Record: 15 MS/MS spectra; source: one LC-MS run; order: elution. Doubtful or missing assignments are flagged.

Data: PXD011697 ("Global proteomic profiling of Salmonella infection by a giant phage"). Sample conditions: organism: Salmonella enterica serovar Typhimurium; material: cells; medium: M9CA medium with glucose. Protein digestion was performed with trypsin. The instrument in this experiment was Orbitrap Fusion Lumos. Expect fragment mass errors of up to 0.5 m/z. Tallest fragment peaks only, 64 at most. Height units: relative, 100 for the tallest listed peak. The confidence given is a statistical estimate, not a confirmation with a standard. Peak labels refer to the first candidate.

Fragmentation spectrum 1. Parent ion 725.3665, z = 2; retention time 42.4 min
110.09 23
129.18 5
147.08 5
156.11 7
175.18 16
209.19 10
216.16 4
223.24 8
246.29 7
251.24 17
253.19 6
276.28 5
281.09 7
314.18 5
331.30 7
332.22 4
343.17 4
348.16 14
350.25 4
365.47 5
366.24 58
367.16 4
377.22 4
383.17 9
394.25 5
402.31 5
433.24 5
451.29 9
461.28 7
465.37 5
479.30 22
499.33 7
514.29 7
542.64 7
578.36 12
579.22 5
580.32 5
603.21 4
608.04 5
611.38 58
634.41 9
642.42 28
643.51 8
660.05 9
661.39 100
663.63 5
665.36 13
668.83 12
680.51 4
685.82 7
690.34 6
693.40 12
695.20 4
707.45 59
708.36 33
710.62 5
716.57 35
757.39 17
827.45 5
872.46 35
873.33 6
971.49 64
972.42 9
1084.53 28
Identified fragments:
m/z 110.09: imm(H)
m/z 175.18: y1
m/z 246.29: y2
m/z 348.16: b3-H2O
m/z 366.24: b3
m/z 367.16: b3 isotope
m/z 383.17: y3
m/z 451.29: a4
m/z 461.28: b4-H2O
m/z 479.30: b4
m/z 514.29: y4
m/z 578.36: b5
m/z 579.22: b5 isotope
m/z 611.38: y10^2+
m/z 642.42: y5
m/z 643.51: y5 isotope
m/z 660.05: y11-H2O^2+
m/z 665.36: a6
m/z 668.83: y11^2+
m/z 693.40: b6
m/z 716.57: p-H2O^2+
m/z 757.39: y6
m/z 872.46: y7
m/z 873.33: y7 isotope
m/z 971.49: y8
m/z 972.42: y8 isotope
m/z 1084.53: y9
Call: LN(deam)HLVDDKMHAR
Estimated confidence: 0.98
Precursor mass error: -0.7 ppm
Cleavages seen: 11 of 11
Measured neutral mass: 1448.718 Da

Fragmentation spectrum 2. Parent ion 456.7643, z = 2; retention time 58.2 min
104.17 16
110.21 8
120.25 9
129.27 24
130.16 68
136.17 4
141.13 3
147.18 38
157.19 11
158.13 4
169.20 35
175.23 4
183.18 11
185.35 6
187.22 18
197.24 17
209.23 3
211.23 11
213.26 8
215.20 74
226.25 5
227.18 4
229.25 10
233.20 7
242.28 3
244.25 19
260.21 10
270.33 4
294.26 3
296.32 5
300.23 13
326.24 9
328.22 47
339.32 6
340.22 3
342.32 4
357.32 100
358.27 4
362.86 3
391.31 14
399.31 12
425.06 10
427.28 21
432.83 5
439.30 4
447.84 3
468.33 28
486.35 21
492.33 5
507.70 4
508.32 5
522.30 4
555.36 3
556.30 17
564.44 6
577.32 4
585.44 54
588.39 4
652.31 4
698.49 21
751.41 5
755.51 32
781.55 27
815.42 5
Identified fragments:
m/z 104.17: imm(M)
m/z 130.16: a1
m/z 147.18: y1
m/z 158.13: b1
m/z 187.22: a2
m/z 197.24: b2-H2O
m/z 215.20: b2
m/z 242.28: y2-H2O
m/z 260.21: y2
m/z 300.23: a3
m/z 328.22: b3
m/z 339.32: y3-H2O
m/z 357.32: y3
m/z 358.27: y3 isotope
m/z 399.31: a4
m/z 427.28: b4
m/z 447.84: p-H2O^2+
m/z 468.33: y4-H2O
m/z 486.35: y4
m/z 556.30: b5
m/z 585.44: y5
m/z 698.49: y6
m/z 755.51: y7
Call: (+26)-MGLVEPLK
Estimated confidence: 0.85
Precursor mass error: -1.1 ppm
Cleavages seen: 7 of 7
Measured neutral mass: 911.514 Da

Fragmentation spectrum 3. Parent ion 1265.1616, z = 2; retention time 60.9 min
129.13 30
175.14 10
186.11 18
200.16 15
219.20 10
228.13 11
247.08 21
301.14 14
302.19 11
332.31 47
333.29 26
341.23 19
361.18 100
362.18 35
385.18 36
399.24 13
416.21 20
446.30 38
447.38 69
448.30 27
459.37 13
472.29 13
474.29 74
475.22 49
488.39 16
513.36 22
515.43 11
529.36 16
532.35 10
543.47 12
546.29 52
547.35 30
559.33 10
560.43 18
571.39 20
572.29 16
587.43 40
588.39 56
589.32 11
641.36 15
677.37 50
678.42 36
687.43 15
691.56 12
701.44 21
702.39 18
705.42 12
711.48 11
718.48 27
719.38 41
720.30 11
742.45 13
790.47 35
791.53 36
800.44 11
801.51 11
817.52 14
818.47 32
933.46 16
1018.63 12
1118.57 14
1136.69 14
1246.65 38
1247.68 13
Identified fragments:
m/z 175.14: y1
m/z 186.11: a2
m/z 301.14: b3
m/z 385.18: y3
m/z 399.24: b4-NH3
m/z 416.21: b4
m/z 513.36: y4
m/z 515.43: b5
m/z 641.36: y5
m/z 701.44: a7
m/z 711.48: b7-H2O
m/z 742.45: y6
m/z 800.44: a8
Call: VNSDVLTVSTVNSQDQ(deam)VTQKPLR
Estimated confidence: 0.30
Alternatives: VNSDVLTVSTVNSQ(deam)DQVTQKPLR, probability 0.25; VNSDVLTVSTVN(deam)SQDQVTQKPLR, probability 0.20
Measured neutral mass: 2528.309 Da

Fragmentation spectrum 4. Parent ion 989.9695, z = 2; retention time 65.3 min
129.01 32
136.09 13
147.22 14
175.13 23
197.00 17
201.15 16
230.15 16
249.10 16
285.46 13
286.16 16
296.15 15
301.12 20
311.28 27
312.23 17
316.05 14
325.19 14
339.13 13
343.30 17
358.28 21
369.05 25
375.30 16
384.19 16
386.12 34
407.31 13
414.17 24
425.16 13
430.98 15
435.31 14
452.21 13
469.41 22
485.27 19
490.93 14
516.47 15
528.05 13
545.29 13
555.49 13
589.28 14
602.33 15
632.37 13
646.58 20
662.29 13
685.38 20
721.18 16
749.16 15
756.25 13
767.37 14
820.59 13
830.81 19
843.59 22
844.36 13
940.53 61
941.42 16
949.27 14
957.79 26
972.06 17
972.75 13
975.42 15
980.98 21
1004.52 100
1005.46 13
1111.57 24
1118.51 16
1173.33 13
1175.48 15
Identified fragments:
m/z 129.01: b2
m/z 175.13: y1
m/z 301.12: b4
m/z 386.12: a5
m/z 414.17: b5
m/z 435.31: y3
m/z 545.29: b6
m/z 662.29: y5
m/z 685.38: b8-H2O
m/z 975.42: b11
m/z 980.98: p-H2O^2+
m/z 1004.52: y9
m/z 1005.46: y9 isotope
m/z 1118.51: y10
m/z 1175.48: y11
Call: GAN(deam)GLMTGTGNPSASINM(ox)IR
Estimated confidence: 0.95
Precursor mass error: -0.2 ppm
Cleavages seen: 10 of 19
Measured neutral mass: 1977.924 Da

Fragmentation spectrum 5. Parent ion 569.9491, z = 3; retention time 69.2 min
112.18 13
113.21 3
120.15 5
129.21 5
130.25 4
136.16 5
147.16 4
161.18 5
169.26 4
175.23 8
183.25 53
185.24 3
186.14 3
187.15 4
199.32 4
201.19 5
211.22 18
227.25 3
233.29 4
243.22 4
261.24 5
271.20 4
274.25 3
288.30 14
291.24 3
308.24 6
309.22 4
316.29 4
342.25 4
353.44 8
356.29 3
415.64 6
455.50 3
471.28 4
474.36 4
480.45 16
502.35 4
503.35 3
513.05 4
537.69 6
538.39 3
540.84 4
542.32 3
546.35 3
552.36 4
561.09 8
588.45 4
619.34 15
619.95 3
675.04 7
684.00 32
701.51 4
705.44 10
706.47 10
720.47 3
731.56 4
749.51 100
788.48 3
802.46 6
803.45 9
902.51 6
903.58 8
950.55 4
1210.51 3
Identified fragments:
m/z 136.16: imm(Y)
m/z 175.23: y1
m/z 183.25: a2
m/z 211.22: b2
m/z 288.30: y2
m/z 342.25: b3
m/z 471.28: b4
m/z 474.36: y4
m/z 480.45: y8^2+
m/z 619.34: y10^2+
m/z 684.00: y11^2+
m/z 749.51: y12^2+ or b6
Call: (+26)-ALMEYDESLRGELR
Estimated confidence: 0.85
Precursor mass error: -2.5 ppm
Cleavages seen: 7 of 13
Measured neutral mass: 1706.825 Da

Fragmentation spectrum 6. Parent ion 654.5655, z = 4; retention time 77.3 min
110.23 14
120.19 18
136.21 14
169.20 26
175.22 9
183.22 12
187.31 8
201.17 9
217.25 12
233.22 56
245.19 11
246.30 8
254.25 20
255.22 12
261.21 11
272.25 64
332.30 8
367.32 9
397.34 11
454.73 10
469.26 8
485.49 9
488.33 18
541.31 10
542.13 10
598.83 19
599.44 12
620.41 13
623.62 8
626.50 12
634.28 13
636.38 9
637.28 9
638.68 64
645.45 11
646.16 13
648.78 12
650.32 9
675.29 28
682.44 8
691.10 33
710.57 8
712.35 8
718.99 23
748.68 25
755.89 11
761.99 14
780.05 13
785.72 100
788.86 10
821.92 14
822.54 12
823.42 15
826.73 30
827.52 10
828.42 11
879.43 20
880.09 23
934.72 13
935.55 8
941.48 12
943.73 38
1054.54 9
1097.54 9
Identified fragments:
m/z 110.23: imm(H)
m/z 175.22: y1
m/z 201.17: y3^2+
m/z 233.22: a2
m/z 254.25: y2-H2O
m/z 261.21: b2
m/z 272.25: y2
m/z 332.30: b3
m/z 485.49: y8^2+
m/z 488.33: y4
m/z 598.83: y10^2+
m/z 675.29: y17^3+
m/z 691.10: y12^2+
m/z 718.99: y18^3+
m/z 748.68: y13^2+
m/z 761.99: y19^3+
m/z 785.72: y20^3+
m/z 821.92: y14^2+
m/z 823.42: b14^2+ or y21^3+
m/z 879.43: y15^2+
m/z 943.73: y16^2+
Call: M(ox)IAEMHQDFDALNILRPDSEPR via the M+1 peak
Estimated confidence: 0.70
Alternatives: MIAEM(ox)HQDFDALNILRPDSEPR via the M+1 peak, probability 0.30
Measured neutral mass: 2614.233 Da (M+1 peak)

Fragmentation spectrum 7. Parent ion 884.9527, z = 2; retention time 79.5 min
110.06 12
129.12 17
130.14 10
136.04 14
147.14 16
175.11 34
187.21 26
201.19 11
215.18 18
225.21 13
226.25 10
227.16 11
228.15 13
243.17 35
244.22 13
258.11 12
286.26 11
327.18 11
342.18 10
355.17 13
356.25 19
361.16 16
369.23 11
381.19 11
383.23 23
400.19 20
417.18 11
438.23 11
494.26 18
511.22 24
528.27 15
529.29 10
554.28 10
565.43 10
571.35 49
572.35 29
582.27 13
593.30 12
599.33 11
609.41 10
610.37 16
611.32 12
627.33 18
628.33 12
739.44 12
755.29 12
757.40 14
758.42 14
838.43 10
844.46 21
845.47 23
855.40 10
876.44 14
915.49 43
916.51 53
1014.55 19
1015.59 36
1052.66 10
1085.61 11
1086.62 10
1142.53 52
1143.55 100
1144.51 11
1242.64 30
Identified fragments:
m/z 175.11: y1
m/z 258.11: a3
m/z 286.26: b3
m/z 361.16: y3
m/z 383.23: b4-NH3
m/z 400.19: b4
m/z 511.22: b5-NH3
m/z 528.27: b5
m/z 554.28: y5-NH3
m/z 571.35: y5
m/z 599.33: a6
m/z 610.37: b6-NH3
m/z 627.33: b6
m/z 739.44: y6-H2O
m/z 755.29: b8
m/z 757.40: y6
m/z 844.46: y7
m/z 915.49: y8
m/z 1014.55: y9
m/z 1085.61: y10
m/z 1142.53: y11
Call: N(deam)GINQVGAVASWPIADR
Estimated confidence: 0.90
Precursor mass error: +0.3 ppm
Cleavages seen: 12 of 16
Measured neutral mass: 1767.891 Da

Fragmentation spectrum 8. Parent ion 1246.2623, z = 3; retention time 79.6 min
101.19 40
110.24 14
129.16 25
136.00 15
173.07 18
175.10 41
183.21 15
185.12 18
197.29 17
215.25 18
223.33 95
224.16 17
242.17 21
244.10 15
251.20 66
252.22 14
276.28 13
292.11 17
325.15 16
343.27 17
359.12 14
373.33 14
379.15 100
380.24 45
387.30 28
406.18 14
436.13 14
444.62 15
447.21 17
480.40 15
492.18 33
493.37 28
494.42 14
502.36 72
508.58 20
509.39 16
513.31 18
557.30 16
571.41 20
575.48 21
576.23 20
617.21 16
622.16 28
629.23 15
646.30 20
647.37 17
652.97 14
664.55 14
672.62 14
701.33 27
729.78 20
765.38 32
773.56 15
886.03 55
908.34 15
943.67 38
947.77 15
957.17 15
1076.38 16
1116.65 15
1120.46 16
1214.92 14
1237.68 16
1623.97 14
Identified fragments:
m/z 136.00: imm(Y)
m/z 175.10: y1
m/z 251.20: b2
m/z 276.28: y2
m/z 379.15: b3
m/z 387.30: y6^2+
m/z 492.18: b4
m/z 502.36: y4
m/z 617.21: y5
m/z 646.30: b6-H2O
m/z 701.33: y12^2+
m/z 729.78: y13^2+
m/z 765.38: y14^2+ or a7
m/z 773.56: y6
m/z 886.03: y16^2+
m/z 908.34: b8
m/z 943.67: y17^2+
m/z 1120.46: y30^3+
Call: SYQLTAEDFGLTPYHQDQLAGGTPEEN(deam)RDILTR
Estimated confidence: 0.98
Precursor mass error: -0.1 ppm
Cleavages seen: 13 of 32
Measured neutral mass: 3735.765 Da

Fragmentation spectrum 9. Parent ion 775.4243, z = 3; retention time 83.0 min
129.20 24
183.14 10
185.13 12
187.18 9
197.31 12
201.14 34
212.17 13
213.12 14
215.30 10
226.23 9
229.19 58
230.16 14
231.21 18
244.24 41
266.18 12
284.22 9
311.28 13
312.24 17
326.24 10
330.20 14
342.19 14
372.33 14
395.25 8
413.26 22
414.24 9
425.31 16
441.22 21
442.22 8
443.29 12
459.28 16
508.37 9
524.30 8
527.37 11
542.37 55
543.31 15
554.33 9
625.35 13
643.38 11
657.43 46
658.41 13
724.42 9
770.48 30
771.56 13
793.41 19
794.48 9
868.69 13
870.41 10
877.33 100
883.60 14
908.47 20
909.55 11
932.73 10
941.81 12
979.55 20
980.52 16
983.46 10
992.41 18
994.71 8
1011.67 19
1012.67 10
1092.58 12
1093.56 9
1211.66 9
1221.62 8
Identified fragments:
m/z 201.14: a2
m/z 226.23: y2-H2O
m/z 229.19: b2
m/z 244.24: y2
m/z 342.19: b3
m/z 372.33: y3
m/z 425.31: b4-H2O
m/z 443.29: b4
m/z 542.37: y5
m/z 543.31: y5 isotope
m/z 554.33: b5-H2O
m/z 657.43: y6
m/z 658.41: y6 isotope
m/z 770.48: y7
m/z 771.56: y7 isotope
m/z 877.33: y16^2+
m/z 883.60: y8
m/z 932.73: y17-H2O^2+
m/z 941.81: y17^2+
m/z 992.41: y18^2+
m/z 1011.67: y9
m/z 1012.67: y9 isotope
m/z 1211.66: y11
Call: IDITEPSVEETVQIIN(deam)GLKPK
Estimated confidence: 0.98
Precursor mass error: -0.5 ppm
Cleavages seen: 12 of 20
Measured neutral mass: 2323.251 Da

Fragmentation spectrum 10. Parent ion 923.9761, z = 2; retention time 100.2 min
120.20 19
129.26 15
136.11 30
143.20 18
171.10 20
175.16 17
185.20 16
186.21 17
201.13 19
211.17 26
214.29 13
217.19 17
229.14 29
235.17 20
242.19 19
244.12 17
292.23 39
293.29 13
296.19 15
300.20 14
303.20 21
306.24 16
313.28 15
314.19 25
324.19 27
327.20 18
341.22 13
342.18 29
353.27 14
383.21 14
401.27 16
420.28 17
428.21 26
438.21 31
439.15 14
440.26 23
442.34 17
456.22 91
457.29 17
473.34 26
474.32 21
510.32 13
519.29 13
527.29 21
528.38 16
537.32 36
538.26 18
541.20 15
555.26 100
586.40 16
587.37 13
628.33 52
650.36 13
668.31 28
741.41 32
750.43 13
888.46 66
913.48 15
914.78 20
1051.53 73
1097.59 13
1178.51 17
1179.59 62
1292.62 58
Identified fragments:
m/z 120.20: imm(F)
m/z 136.11: imm(Y)
m/z 175.16: y1
m/z 201.13: a2
m/z 211.17: b2-H2O
m/z 229.14: b2
m/z 303.20: y3
m/z 314.19: a3
m/z 324.19: b3-H2O
m/z 342.18: b3
m/z 428.21: a4
m/z 438.21: b4-H2O
m/z 440.26: y4
m/z 456.22: b4
m/z 457.29: b4 isotope
m/z 527.29: a5
m/z 537.32: b5-H2O
m/z 541.20: y5
m/z 555.26: b5
m/z 628.33: y6
m/z 650.36: b6-H2O
m/z 668.31: b6
m/z 741.41: y7
m/z 888.46: y8
m/z 1051.53: y9
m/z 1179.59: y10
m/z 1292.62: y11
Call: (ac)-EGLNVLQYFISTHGAR
Estimated confidence: 0.40
Measured neutral mass: 1845.938 Da

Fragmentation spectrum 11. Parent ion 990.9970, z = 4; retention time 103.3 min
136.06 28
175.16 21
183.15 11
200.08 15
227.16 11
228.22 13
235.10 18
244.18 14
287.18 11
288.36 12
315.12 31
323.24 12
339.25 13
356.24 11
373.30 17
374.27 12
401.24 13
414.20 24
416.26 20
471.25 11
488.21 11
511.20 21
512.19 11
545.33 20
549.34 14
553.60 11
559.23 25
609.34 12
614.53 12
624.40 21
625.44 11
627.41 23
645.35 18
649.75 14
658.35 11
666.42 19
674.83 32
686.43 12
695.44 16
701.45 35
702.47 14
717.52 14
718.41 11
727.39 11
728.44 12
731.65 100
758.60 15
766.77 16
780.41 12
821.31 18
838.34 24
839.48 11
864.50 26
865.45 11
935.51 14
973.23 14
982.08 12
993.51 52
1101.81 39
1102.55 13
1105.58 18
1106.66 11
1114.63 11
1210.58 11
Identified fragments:
m/z 136.06: imm(Y)
m/z 175.16: y1
m/z 416.26: y3
m/z 545.33: y4
m/z 627.41: y5-NH3
m/z 674.83: y12^2+
m/z 701.45: y6
m/z 702.47: y6 isotope
m/z 864.50: y7
m/z 865.45: y7 isotope
m/z 935.51: y8
m/z 993.51: b9
m/z 1101.81: y21^2+
m/z 1105.58: y10
Call: YTLQEGM(ox)PGLENLALIPGC(cam)VGSSPIQNIGAYGVELQR
Estimated confidence: 0.80
Alternatives: YALDNNM(ox)PGLENLALIPGC(cam)VGSSPIQNIGAYGVELQR via the M+1 peak, probability 0.05
Measured neutral mass: 3959.959 Da

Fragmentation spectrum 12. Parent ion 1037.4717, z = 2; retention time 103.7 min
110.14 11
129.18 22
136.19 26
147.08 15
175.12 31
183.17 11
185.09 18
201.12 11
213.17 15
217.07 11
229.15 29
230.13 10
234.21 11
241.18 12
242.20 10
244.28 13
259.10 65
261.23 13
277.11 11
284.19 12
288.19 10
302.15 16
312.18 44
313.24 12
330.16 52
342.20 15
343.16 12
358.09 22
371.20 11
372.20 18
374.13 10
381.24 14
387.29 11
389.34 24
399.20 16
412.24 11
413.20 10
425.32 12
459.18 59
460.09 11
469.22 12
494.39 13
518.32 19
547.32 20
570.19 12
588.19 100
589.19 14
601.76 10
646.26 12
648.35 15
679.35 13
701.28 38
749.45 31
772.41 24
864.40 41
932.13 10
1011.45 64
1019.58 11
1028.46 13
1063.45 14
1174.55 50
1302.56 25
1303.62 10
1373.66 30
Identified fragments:
m/z 136.19: imm(Y)
m/z 175.12: y1
m/z 288.19: y2
m/z 302.15: a3
m/z 312.18: b3-H2O
m/z 330.16: b3
m/z 371.20: y3-H2O
m/z 372.20: y3-NH3
m/z 389.34: y3
m/z 459.18: b4
m/z 460.09: b4 isotope
m/z 547.32: y5
m/z 570.19: b5-H2O
m/z 588.19: b5
m/z 589.19: b5 isotope
m/z 648.35: y6
m/z 701.28: b6
m/z 749.45: y7
m/z 772.41: b7
m/z 864.40: y8
m/z 1011.45: y9
m/z 1028.46: p-H2O^2+
m/z 1063.45: b9
m/z 1174.55: y10
m/z 1302.56: y11
m/z 1303.62: y11 isotope
m/z 1373.66: y12
Call: C(pyrocam)SVEELAQYFDTTGTTIR
Estimated confidence: 0.75
Measured neutral mass: 2072.929 Da

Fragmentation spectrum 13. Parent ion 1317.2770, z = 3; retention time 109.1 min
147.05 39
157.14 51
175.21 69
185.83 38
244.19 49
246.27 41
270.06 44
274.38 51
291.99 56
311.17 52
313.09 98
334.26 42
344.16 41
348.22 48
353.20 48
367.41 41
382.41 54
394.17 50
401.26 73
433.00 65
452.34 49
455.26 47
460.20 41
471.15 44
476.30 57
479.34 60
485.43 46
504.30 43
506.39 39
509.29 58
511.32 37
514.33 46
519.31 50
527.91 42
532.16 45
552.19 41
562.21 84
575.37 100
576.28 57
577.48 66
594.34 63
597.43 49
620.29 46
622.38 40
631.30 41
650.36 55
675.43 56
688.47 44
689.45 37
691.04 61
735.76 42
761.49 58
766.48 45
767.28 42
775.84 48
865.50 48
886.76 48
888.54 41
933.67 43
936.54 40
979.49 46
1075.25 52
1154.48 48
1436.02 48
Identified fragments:
m/z 157.14: a2 or y1-H2O
m/z 175.21: y1
m/z 313.09: b3
m/z 476.30: b4
m/z 562.21: y5
m/z 575.37: b5
m/z 979.49: b9 or b18^2+
m/z 1154.48: y11
m/z 1436.02: y26^2+
Call: ALQYVFEAGVPVFGVC(cam)YGMQTM(ox)AMQLGGHVEGSNER via the M+1 peak
Estimated confidence: 0.35
Alternatives: ALQYVFEAGVPVFGVC(cam)YGMQTMAM(ox)QLGGHVEGSNER via the M+1 peak, probability 0.30; ALQYVFEAGVPVFGVC(cam)YGM(ox)QTMAMQLGGHVEGSNER via the M+1 peak, probability 0.15
Measured neutral mass: 3948.809 Da (M+1 peak)

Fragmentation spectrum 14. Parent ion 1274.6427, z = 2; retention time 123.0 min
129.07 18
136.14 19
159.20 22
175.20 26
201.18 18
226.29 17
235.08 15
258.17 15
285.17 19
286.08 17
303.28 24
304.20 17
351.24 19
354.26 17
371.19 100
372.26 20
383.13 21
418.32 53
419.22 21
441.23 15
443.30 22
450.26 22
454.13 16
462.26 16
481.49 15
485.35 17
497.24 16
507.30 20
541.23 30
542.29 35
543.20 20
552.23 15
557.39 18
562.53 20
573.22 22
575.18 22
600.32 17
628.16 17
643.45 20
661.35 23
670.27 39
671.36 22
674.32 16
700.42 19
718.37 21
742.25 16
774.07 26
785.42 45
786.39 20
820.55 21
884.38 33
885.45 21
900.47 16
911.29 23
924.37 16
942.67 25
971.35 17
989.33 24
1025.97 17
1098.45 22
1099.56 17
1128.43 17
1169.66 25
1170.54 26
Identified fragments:
m/z 136.14: imm(Y)
m/z 159.20: imm(W)
m/z 175.20: y1
m/z 285.17: b2-H2O
m/z 303.28: b2
m/z 354.26: y3-NH3
m/z 371.19: y3
m/z 372.26: y3 isotope
m/z 418.32: b3
m/z 419.22: b3 isotope
m/z 541.23: y5
m/z 661.35: b5
m/z 670.27: y6
m/z 671.36: y6 isotope
m/z 700.42: b6-H2O
m/z 718.37: b6
m/z 785.42: y7
m/z 786.39: y7 isotope
m/z 884.38: y8
m/z 885.45: y8 isotope
m/z 900.47: b8-H2O
m/z 1098.45: y10
m/z 1099.56: y10 isotope
m/z 1128.43: b10-NH3
m/z 1169.66: y11
Call: (ac)-LFDWGGAENLAYATLVDEGIPVR
Estimated confidence: 0.90
Precursor mass error: +2.5 ppm
Cleavages seen: 12 of 22
Measured neutral mass: 2547.271 Da

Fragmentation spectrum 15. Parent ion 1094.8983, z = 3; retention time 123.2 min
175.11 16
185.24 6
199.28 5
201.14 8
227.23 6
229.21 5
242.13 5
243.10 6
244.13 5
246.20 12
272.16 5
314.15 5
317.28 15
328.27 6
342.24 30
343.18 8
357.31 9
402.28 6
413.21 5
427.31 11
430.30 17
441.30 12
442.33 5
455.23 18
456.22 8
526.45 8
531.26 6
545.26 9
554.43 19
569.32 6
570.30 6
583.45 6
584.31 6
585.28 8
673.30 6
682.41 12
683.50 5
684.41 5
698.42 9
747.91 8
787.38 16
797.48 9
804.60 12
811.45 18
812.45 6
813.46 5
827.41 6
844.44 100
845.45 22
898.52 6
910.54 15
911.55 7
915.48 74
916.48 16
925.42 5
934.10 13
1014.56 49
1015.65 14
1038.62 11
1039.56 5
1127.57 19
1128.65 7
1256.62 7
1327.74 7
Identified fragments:
m/z 175.11: y1
m/z 199.28: a2
m/z 227.23: b2
m/z 229.21: y2-NH3
m/z 246.20: y2
m/z 314.15: a3
m/z 317.28: y3
m/z 342.24: b3
m/z 413.21: y4-NH3
m/z 427.31: a4
m/z 430.30: y4
m/z 455.23: b4
m/z 545.26: y5
m/z 554.43: b5
m/z 673.30: y6
m/z 682.41: b6
m/z 683.50: b6 isotope
m/z 787.38: y7
m/z 811.45: b7
m/z 812.45: b7 isotope
m/z 827.41: y8-NH3
m/z 844.44: y8
m/z 845.45: y8 isotope
m/z 910.54: b8
m/z 911.55: b8 isotope
m/z 915.48: y9
m/z 916.48: y9 isotope
m/z 934.10: b18-H2O^2+
m/z 1014.56: y10
m/z 1015.65: y10 isotope
m/z 1038.62: b9
m/z 1039.56: b9 isotope
m/z 1127.57: y11
m/z 1128.65: y11 isotope
m/z 1256.62: y12
m/z 1327.74: y13
Call: LLDIVQEVQNGSESISTAAAQ(deam)IVAGNQDLAAR
Estimated confidence: 0.90
Alternatives: LLDIVQEVQN(deam)GSESISTAAAQIVAGNQDLAAR, probability 0.05
Precursor mass error: -0.3 ppm
Cleavages seen: 21 of 31
Measured neutral mass: 3281.673 Da